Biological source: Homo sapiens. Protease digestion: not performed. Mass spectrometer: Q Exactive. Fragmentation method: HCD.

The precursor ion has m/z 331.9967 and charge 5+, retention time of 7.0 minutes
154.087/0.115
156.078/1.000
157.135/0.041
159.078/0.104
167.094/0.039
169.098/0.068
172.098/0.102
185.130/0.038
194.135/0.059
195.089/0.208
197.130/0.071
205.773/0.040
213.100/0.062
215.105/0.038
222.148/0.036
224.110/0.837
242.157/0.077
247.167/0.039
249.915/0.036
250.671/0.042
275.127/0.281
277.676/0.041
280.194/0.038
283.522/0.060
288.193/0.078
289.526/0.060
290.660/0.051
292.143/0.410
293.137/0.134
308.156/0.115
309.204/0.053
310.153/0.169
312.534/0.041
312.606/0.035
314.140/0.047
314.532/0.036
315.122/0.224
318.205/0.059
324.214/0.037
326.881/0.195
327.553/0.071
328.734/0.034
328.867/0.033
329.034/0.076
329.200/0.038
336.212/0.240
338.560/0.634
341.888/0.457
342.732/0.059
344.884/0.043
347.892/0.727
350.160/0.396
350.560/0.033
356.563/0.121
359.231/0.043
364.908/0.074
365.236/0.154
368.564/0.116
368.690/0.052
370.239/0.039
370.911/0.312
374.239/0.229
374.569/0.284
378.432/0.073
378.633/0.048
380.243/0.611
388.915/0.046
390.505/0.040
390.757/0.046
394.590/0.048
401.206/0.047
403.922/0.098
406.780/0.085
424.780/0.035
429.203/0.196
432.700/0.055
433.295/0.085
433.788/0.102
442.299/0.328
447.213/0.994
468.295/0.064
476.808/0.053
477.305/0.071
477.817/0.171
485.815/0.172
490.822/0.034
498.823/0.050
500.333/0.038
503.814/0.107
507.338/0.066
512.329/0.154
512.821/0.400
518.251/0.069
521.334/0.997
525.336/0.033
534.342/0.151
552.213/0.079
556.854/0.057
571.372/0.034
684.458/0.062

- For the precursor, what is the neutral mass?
  1654.947 Da [(m/z − 1.00728) × 5].

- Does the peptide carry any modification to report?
  No.

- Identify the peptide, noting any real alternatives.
  KRSKALKASAPAPGHH
Probability: 99%
Other possibilities: nothing close

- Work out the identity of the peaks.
  156.078 = y1; 521.334 = b10++; 447.213 = y4; 224.110 = y4++; 347.892 = b10+++; 380.243 = b11+++; 292.143 = int PGH; 512.821 = b10-NH3++; 350.160 = y3; 442.299 = b8++; 275.127 = y2-H2O; 195.089 = int GH; 429.203 = y4-H2O; 485.815 = b9++; 512.329 = b10-H2O++; 293.137 = y2; 308.156 = y6++; 159.078 = int AS; 433.788 = b8-NH3++; 403.922 = b12+++; 406.780 = b7++; 433.295 = b8-H2O++; 242.157 = b4-NH3++; 477.305 = b9-NH3++; 518.251 = y5; 169.098 = int AP; 684.458 = b6; 342.732 = b6++; 476.808 = b9-H2O++; 250.671 = b4++; 157.135 = int AL-CO; 277.676 = b5-NH3++; 205.773 = y6+++; 167.094 = int GH-CO; 500.333 = b4; 185.130 = int AL; 324.214 = b9+++; 571.372 = b5

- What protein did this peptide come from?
  ATP synthase F(0) complex subunit j, mitochondrial (ATP5MJ, P56378), residues 43 to 58.